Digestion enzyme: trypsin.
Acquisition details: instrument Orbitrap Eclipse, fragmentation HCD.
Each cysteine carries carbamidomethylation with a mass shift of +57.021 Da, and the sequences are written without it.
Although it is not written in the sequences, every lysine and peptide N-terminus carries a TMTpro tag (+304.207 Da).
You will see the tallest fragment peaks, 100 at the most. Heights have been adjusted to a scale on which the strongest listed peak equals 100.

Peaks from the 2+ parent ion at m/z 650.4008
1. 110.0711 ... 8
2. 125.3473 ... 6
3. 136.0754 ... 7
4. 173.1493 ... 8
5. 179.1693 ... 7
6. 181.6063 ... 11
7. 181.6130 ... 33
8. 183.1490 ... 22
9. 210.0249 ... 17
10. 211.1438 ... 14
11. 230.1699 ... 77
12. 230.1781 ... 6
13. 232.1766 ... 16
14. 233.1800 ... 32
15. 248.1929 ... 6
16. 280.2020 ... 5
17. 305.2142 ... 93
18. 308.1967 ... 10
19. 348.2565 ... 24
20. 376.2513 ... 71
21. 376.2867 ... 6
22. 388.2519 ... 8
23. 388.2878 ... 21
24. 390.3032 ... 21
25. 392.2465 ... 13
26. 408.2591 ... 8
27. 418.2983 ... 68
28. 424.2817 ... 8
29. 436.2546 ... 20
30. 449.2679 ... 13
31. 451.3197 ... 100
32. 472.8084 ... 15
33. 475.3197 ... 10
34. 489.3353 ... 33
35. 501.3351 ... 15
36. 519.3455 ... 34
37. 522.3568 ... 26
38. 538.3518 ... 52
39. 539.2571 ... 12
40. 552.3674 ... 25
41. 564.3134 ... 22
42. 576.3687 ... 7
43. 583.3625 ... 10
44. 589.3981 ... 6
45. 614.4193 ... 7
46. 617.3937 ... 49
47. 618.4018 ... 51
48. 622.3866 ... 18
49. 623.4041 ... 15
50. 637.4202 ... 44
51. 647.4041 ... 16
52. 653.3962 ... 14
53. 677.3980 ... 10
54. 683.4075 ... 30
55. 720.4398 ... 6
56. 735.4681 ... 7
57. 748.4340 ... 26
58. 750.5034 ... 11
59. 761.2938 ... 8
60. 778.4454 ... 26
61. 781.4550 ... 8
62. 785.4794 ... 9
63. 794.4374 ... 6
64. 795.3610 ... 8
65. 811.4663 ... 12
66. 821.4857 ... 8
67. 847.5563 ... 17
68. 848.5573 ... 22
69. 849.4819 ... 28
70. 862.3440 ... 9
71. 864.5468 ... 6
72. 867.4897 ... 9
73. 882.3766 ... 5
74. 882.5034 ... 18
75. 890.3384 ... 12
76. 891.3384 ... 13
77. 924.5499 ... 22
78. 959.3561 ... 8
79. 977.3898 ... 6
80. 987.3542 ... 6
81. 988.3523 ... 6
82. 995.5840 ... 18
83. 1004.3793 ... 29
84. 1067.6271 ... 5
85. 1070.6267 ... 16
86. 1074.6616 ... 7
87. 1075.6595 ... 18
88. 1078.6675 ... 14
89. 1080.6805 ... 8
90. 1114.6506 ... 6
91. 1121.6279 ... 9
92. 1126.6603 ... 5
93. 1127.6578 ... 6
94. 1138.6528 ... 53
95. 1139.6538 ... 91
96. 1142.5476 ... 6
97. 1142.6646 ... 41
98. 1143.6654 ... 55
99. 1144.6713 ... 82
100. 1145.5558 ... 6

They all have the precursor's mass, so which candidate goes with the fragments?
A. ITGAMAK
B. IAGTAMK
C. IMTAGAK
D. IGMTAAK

A, which is ITGAMAK. Counting the matched b and y ions gives 11 for A, 8 for B, 6 for C and 7 for D.

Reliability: 0.98
Assigned peaks:
- tag ion, 305.2142
- a1, 390.3032
- b1, 418.2983
- y1, 451.3197
- b2-H2O, 501.3351
- b2, 519.3455
- y2, 522.3568
- b3, 576.3687
- b4, 647.4041
- y3, 653.3962
- b5, 778.4454
- y5, 781.4550
- a6, 821.4857
- b6, 849.4819
- y6, 882.5034